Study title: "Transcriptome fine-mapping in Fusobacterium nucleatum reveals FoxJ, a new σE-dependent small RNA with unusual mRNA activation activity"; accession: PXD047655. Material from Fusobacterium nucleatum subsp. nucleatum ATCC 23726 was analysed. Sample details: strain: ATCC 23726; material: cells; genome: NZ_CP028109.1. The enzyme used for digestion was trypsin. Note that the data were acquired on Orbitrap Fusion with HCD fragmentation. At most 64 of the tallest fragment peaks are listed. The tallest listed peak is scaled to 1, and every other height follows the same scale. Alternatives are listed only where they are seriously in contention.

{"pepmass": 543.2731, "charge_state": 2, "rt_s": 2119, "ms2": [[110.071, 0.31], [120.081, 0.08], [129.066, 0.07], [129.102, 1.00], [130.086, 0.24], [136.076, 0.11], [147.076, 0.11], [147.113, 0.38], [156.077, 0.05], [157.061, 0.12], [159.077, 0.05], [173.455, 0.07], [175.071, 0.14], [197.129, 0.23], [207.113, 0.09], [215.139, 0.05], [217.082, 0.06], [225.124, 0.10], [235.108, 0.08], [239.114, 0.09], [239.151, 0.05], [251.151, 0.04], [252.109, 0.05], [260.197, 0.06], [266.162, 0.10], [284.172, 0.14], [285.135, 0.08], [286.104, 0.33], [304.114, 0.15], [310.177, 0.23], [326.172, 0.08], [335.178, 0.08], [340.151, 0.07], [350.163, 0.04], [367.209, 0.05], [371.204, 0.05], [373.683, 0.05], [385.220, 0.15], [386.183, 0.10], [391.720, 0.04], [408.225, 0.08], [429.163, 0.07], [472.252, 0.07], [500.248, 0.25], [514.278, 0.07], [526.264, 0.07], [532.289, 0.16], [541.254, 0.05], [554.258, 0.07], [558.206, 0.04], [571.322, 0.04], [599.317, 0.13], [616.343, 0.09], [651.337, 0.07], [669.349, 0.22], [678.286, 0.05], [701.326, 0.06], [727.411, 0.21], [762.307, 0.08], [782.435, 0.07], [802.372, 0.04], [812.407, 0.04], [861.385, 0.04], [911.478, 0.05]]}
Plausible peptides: {"SSEIHFTHK": "99%"}
PTMs: none | Molecular formula: C48H72N14O15 | Calculated monoisotopic mass: 1084.5302 Da | Precursor mass error: +1.4 ppm | Intensity explained: 64% | Protein match: DUF2194 domain-containing protein (HMPREF0397_0704, D5RBW9) | Location: 165-173 | Protein's organism: Fusobacterium nucleatum | Stretches of unproven order: none
Explained peaks: 129.102: y1-H2O; 147.113: y1; 286.104: b3-H2O; 110.071: imm. H; 130.086: y1-NH3; 669.349: y5; 532.289: y4; 385.220: y3; 304.114: b3; 175.071: b2; 284.172: y2; 157.061: b2-H2O; 147.076: a2; 266.162: y2-H2O; 386.183: HFT internal; 239.114: TH internal; 335.178: y5++; 326.172: y5-H2O++; 285.135: HF internal; 120.081: imm. F; 554.258: b5; 526.264: a5; 651.337: y5-H2O; 782.435: y6; 514.278: y4-H2O; 217.082: SE internal; 701.326: b6; 367.209: y3-H2O; 911.478: y7; 391.720: y6++; 802.372: b7; 251.151: IH internal